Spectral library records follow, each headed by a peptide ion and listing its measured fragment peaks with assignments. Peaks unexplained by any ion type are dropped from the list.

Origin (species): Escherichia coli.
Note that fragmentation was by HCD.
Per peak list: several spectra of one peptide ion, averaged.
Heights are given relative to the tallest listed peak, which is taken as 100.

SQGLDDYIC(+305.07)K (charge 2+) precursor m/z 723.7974
129.103, 12 (y1-H2O);
130.087, 7 (y1-NH3);
136.076, 12 (Y immonium);
147.113, 14 (y1);
188.104, 6 (a2);
198.088, 8 (b2-H2O);
199.072, 25 (b2-NH3);
216.098, 100 (b2);
256.093, 15 (b3-NH3);
273.120, 66 (b3);
394.125, 9 (internal DDY);
537.178, 5 (y2-H2O);
555.191, 13 (y2);
607.246, 6 (y8-H2O^2);
668.274, 5 (y3);
831.336, 6 (y4);
946.365, 6 (y5);
1043.379, 6 (y6-H2O);
1061.392, 15 (y6);
1213.485, 12 (y8-H2O);
1231.500, 26 (y8)
Match confidence: 99%

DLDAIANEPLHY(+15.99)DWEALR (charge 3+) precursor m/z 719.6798
175.119, 14 (y1);
201.124, 100 (a2);
229.118, 34 (b2);
344.145, 38 (b3);
359.241, 8 (y3);
415.183, 20 (b4);
674.362, 14 (y5);
789.386, 7 (y6);
815.378, 19 (y13^2);
907.456, 8 (y15^2);
964.947, 6 (y16^2);
968.445, 9 (y7)
Match confidence: 99%

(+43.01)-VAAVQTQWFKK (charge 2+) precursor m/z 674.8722
101.072, 14 (Q immonium);
115.088, 30 (a1);
120.082, 34 (F immonium);
129.103, 100 (y1-H2O);
130.087, 15 (y1-NH3);
143.083, 36 (b1);
147.114, 27 (y1);
186.125, 11 (a2);
214.120, 62 (b2);
242.152, 12 (internal AAV);
285.158, 53 (b3);
384.227, 10 (b4);
532.802, 9 (y8^2);
568.320, 12 (y9^2);
603.838, 14 (y10^2);
608.357, 9 (y4);
837.471, 21 (y6);
948.502, 14 (y7-NH3);
965.527, 28 (y7);
1064.594, 19 (y8);
1135.630, 12 (y9);
1206.674, 9 (y10)
Match confidence: 99%

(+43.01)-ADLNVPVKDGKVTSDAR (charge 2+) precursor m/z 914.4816
175.120, 7 (y1);
228.135, 8 (internal LN);
230.079, 7 (b2);
246.158, 47 (y2);
315.168, 10 (a3);
343.163, 46 (b3);
457.207, 28 (b4);
549.265, 5 (y5);
556.274, 16 (b5);
636.852, 39 (y12^2);
648.331, 5 (y6);
686.384, 8 (y13^2);
743.410, 6 (y14^2);
799.947, 17 (y15^2);
833.451, 19 (y8);
857.466, 7 (y16^2);
905.974, 34 (p-NH3^2);
948.473, 12 (y9);
1076.574, 9 (y10);
1272.699, 100 (y12);
1485.809, 6 (y14);
1582.812, 10 (b15)
Match confidence: 99%